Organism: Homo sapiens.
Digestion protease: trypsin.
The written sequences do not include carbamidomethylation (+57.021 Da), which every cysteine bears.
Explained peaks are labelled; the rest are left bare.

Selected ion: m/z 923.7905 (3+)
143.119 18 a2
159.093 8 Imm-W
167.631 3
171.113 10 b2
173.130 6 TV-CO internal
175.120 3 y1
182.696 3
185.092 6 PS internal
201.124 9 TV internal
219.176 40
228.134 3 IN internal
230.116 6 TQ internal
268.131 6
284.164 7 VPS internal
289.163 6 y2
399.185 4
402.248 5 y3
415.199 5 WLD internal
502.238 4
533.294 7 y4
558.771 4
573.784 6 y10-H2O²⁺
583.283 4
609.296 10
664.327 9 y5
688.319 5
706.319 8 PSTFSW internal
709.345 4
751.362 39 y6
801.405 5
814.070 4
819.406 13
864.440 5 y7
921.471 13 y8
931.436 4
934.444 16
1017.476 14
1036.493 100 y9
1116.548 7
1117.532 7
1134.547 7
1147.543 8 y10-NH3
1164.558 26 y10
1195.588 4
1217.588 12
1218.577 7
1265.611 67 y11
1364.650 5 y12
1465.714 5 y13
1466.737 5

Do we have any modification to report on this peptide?
No modification to report.

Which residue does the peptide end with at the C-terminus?
Arginine, written R.

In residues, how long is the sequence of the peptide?
Number of residues: 25.

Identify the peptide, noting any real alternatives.
AVPSTFSWLDTVTVTQDGLSMMINR, probability 99%

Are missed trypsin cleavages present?
No missed cleavages.

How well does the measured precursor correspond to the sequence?
We calculate m/z 923.7911, so the error is -0.6 ppm.